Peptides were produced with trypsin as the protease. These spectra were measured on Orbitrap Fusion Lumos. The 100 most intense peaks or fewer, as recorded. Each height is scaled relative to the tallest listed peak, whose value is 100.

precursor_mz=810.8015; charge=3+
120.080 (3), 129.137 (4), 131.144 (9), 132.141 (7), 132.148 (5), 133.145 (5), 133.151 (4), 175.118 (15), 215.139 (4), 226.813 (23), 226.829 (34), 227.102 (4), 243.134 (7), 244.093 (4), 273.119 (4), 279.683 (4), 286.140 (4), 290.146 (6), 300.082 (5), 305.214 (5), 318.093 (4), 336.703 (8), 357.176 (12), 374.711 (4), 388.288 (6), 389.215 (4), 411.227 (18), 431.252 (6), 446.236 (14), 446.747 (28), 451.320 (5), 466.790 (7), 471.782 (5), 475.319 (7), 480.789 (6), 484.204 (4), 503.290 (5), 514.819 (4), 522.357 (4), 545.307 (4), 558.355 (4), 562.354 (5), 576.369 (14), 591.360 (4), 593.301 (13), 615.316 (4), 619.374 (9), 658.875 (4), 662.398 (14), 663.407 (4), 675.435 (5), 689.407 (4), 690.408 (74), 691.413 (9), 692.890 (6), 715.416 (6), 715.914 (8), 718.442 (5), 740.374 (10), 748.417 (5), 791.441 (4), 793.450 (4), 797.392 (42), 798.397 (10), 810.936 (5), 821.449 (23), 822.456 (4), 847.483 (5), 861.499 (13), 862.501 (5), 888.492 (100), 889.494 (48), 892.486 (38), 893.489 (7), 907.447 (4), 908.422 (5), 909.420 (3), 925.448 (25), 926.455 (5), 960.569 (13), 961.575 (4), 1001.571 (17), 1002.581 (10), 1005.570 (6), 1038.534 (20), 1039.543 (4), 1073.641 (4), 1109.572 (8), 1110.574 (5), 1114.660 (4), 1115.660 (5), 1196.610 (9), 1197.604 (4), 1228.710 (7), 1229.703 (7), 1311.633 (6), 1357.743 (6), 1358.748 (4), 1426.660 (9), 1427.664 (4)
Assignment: LEK[TMTpro]GEVLENLIPEAFAVVR (prob. 99%)
Mods: a TMTpro tag on K3; Formula: C105[13C]7H185N25[15N]2O32; Explained intensity: 41%; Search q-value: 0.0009; Neutral mass: 2429.383 Da; Stretches of unproven order: L1-E2, G4-E5, F15-V18
Identified fragments: 175.118 = y1, 591.360 = y5, 662.398 = y6, 791.441 = y7, 888.492 = y8, 1001.571 = y9, 1114.660 = y10, 1228.710 = y11, 1357.743 = y12, 243.134 = b2, 675.435 = b3, 861.499 = b5, 431.252 = b5++, 960.569 = b6, 480.789 = b6++, 1073.641 = b7, 658.875 = b9++, 715.416 = b10++, 471.782 = b6-H2O++, 215.139 = a2, 286.140 = internal GEV, 357.176 = internal LEN, 389.215 = internal AFAV, 615.316 = internal PEAFAV, 619.374 = internal EK[TMTpro]G, 718.442 = internal K[TMTpro]GEV, 748.417 = internal EK[TMTpro]GE, 120.080 = imm. F, 305.214 = intact tag, 129.137 = tag reporter, 131.144 = tag reporter, 132.141 = tag reporter, 132.148 = tag reporter, 133.145 = tag reporter, 133.151 = tag reporter, 663.407 = y6 isotope, 715.914 = b10++ isotope, 862.501 = b5 isotope, 889.494 = y8 isotope, 961.575 = b6 isotope, 1002.581 = y9 isotope, 1115.660 = y10 isotope, 1229.703 = y11 isotope, 1358.748 = y12 isotope